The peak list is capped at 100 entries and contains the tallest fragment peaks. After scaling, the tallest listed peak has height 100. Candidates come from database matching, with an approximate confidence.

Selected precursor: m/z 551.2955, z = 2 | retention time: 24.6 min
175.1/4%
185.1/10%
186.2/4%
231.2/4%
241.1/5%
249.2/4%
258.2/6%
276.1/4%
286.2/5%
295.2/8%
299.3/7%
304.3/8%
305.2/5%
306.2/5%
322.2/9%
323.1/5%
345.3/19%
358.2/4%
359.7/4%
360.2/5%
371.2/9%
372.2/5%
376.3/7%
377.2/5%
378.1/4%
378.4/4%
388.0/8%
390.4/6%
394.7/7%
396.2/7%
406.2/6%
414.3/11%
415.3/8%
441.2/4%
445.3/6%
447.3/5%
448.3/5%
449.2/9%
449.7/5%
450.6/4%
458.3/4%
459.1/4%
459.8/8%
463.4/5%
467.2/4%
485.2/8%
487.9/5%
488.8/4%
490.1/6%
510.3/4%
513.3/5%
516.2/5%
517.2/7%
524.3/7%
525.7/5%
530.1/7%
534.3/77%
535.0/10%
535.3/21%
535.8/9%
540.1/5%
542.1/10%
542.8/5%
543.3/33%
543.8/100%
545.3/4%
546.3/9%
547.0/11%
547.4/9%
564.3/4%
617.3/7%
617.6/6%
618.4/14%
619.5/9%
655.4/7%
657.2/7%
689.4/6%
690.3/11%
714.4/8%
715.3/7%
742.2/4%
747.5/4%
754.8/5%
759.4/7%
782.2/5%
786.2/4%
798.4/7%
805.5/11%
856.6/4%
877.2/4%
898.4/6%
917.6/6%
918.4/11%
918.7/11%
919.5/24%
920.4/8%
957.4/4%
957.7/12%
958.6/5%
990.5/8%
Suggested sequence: IANDAAVAAGTK
Estimated confidence: good
Theoretical neutral mass: 1100.5826 Da; Share of listed intensity explained: 15%; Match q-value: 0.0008; From protein: PIPK domain-containing protein (AB1Y20_014941, A0AB34JWD3); Neutral mass: 1100.576 Da
Marked peaks:
- y4, 376.3
- y5, 447.3
- y6, 546.3
- y7, 617.3
- b2, 185.1
- b3, 299.3
- b4, 414.3
- b5, 485.2
- b7, 655.4
- y4-H2O, 358.2
- b4-H2O, 396.2
- b5-H2O, 467.2
- prec-H2O++, 542.1
- prec-NH3++, 543.3

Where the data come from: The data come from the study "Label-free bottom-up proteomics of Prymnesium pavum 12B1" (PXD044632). Sampled organism(s): Prymnesium parvum. Sample details: strain: 12B1; material: lyophilized cell pellet; extract: tryptic peptides (urea/SDS lysate). Cleaved with trypsin. Fragment spectra were generated by CID and measured on Orbitrap Fusion. Fragment tolerance: 0.5 m/z.